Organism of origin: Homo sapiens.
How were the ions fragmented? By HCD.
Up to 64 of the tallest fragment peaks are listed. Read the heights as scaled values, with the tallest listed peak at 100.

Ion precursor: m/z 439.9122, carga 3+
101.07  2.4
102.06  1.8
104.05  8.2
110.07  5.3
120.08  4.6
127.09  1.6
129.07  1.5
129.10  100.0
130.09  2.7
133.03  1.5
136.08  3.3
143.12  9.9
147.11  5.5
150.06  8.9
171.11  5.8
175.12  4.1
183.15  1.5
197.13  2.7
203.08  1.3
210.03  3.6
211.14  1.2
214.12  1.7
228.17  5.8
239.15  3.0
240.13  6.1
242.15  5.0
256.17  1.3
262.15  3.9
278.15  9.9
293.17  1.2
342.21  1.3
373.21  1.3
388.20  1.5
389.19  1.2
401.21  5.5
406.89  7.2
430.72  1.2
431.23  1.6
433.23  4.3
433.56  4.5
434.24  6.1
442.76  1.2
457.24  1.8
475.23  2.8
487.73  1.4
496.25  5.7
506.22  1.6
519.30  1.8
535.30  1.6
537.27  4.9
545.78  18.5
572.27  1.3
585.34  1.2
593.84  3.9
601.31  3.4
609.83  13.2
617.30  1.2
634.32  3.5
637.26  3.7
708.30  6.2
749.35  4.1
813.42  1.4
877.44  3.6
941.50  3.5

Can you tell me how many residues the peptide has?
11 amino acid residues.

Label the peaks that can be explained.
y1+: 150.06
y2+: 278.15
y4+: 519.30
y5+: 634.32
y6+: 749.35
y7+: 877.44
y8++: 496.25
y9++: 545.78
y10++: 609.83
y10+++: 406.89
b2+: 228.17
y3-H2O+: 388.20
y3-NH3+: 389.19
y5-NH3+: 617.30
y8-NH3++: 487.73
y9-NH3++: 537.27
y10-NH3++: 601.31
b2-NH3+: 211.14
precursor-NH3+++: 434.24
int. KVN: 342.21
int. VNKD: 457.24
imm(Q): 101.07
imm(M): 104.05

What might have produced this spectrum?
VKVNKDDIQKM - 99%